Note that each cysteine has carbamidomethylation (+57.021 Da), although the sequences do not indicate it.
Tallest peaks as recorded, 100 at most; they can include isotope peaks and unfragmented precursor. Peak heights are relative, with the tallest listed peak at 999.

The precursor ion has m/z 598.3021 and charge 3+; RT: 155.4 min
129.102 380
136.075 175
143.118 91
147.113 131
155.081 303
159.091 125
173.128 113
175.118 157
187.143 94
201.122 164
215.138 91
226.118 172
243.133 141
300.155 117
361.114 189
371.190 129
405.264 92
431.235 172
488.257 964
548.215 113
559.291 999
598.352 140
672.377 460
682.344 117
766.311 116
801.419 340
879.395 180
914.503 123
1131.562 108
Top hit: EYLCAEILELAGNAAR (99%)
Theoretical neutral mass: 1791.8825 Da | Precursor mass error: +1.1 ppm | Matched intensity: 67% | Bond coverage: 8 of 15 | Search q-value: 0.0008 | Protein match: Histone H2A (PBANKA_1117000, A0A509AM25) | Location: 57-72 | Species: Plasmodium berghei | Precursor neutral mass: 1791.884 Da | Residues the ladder does not order: E1-E6, N13-A15
Peaks accounted for: y1 (175.12), y4 (431.24), y5 (488.26), y6 (559.29), y7 (672.38), y8 (801.42), y9 (914.50), b6 (766.31), b7 (879.40), b4-H2O (548.22), internal-EI-CO (215.14), internal-EI (243.13), internal-CAE (361.11), internal-ELAG (371.19), Imm-Y (136.08)

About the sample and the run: Digestion was done with trypsin. Source instrument: Q Exactive Plus.